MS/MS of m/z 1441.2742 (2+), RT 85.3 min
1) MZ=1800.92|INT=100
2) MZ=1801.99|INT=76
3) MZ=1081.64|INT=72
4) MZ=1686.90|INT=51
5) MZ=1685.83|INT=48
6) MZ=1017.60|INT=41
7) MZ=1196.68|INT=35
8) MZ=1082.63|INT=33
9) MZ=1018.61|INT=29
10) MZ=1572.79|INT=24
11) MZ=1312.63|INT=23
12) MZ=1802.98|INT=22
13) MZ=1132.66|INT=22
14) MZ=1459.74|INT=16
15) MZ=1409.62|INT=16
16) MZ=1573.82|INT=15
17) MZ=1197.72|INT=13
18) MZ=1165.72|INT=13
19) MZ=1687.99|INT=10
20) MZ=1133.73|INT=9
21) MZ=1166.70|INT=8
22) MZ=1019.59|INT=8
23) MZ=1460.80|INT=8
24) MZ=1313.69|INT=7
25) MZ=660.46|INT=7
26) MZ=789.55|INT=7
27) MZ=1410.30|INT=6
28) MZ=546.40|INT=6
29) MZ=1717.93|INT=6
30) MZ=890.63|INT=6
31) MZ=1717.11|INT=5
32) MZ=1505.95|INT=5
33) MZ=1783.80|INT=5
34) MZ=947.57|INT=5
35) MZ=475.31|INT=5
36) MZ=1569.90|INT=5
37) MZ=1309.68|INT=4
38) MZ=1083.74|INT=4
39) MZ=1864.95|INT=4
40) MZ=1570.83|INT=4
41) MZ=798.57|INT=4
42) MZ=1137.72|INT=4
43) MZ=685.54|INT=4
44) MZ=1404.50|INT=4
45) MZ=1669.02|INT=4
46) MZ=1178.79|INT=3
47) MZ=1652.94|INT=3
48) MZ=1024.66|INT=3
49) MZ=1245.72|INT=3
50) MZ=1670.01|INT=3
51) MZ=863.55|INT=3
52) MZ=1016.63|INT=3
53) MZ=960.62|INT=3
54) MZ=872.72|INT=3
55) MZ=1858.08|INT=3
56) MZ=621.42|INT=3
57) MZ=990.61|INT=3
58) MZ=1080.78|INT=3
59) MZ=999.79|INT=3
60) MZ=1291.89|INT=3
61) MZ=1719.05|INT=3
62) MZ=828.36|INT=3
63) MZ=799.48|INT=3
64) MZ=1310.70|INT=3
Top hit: [iTRAQ8plex]-AVANETGAFFFLIN[Deamidated]GPEIM[Oxidation]SK[iTRAQ8plex]
Confidence: 0.90
Backbone bonds with an ion: 16 of 20
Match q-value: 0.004
Neutral mass: 2880.534 Da
Identified fragments: 1800.92 [b14]; 1801.99 [b14 M+1]; 1081.64 [y7]; 1686.90 [b13 M+1]; 1685.83 [b13]; 1196.68 [y8]; 1082.63 [y7 M+1]; 1018.61 [b8]; 1572.79 [b12]; 1312.63 [b10]; 1459.74 [b11]; 1573.82 [b12 M+1]; 1197.72 [y8 M+1]; 1165.72 [b9]; 1166.70 [b9 M+1]; 1019.59 [b8 M+1]; 1460.80 [b11 M+1]; 1313.69 [b10 M+1]; 660.46 [b4]; 789.55 [b5]; 546.40 [b3]; 890.63 [b6]; 947.57 [b7]; 475.31 [b2]; 1569.90 [y11]; 1309.68 [y9]; 1570.83 [y11 M+1]; 798.57 [y4]; 1137.72 [a9]; 685.54 [y3]; 1669.02 [b13-NH3]; 1024.66 [y6]; 1670.01 [b13-NH3 M+1]; 1858.08 [b15]; 990.61 [a8]; 1310.70 [y9 M+1]

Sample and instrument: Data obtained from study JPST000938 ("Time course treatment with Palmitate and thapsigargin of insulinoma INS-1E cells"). The sample material stems from Rattus rattus. Sample conditions: material: INS-1E insulinoma cells; strain: INS-1E. Digested with trypsin. Fragmentation by CID; spectra measured on LTQ Orbitrap Velos. Low-resolution MS/MS; allow 0.5 m/z on fragment masses.